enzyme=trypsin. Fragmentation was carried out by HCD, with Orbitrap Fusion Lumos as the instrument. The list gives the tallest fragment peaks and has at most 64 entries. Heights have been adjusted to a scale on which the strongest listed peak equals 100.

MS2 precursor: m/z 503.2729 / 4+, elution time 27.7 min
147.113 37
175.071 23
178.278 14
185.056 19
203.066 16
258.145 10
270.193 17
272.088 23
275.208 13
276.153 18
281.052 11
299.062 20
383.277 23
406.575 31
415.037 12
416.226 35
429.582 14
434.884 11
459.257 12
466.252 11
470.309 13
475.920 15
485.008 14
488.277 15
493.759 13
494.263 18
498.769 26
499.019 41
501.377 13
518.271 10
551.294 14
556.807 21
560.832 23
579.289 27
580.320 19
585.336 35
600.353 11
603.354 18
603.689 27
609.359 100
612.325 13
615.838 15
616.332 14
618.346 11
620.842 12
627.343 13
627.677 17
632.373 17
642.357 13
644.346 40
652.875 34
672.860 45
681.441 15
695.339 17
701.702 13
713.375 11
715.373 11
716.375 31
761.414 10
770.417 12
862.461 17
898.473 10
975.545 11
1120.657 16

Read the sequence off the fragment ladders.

For precursor m/z 503.2729 and charge 4+: neutral mass 2009.062 Da.

y ladder as read from the C-terminus, with water plus a proton (19.018) as the base:
y1 147.113: +128.095 = K
y2 276.153: +129.040 = E
y ion 632.373: +356.220 = a gap that this step does not resolve
y ion 761.414: +129.041 = E
y ion 862.461: +101.047 = T
y ion 975.545: +113.084 = L/I
Beyond the last y ion, up to the whole peptide (MH+): 1034.52 = a gap that this step does not resolve

The b ladder begins at 1.007 (a proton) and is read from the N-terminus:
b2 270.193: +269.186 = a gap that may be L/I + R (this step gives no order)
b3 383.277: +113.084 = L/I
b4 470.309: +87.032 = S
b5 585.336: +115.027 = D
b6 642.357: +57.021 = G
b7 770.417: +128.060 = Q
b8 898.473: +128.056 = Q

Between the cleavages of b 898.473 and y 975.545, by the precursor mass: 137.06 = H

Result: [269.186]LSDGQQHLTE[356.220]EK, incomplete where a mass is shown. L is written for L/I.

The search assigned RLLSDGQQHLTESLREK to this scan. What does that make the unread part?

RL weighs 269.185, for the gap of 269.186.
SLR weighs 356.217, for the gap of 356.220.
Whole peptide: calculated 2009.065 Da, measured 2009.062.

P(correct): 99%
Marked peaks:
147.11: y_1
258.15: y_2-18
270.19: b_2
276.15: y_2
383.28: b_3
470.31: b_4
475.92: y_12^3
488.28: y_8^2
498.77: parent-18^4
499.02: parent-17^4
518.27: b_9^2
556.81: y_9^2
585.34: b_5
612.33: y_10-17^2
616.33: b_11-18^2
620.84: y_10^2
632.37: y_5
642.36: b_6
713.38: y_12^2
761.41: y_6
770.42: b_7
862.46: y_7
898.47: b_8
975.55: y_8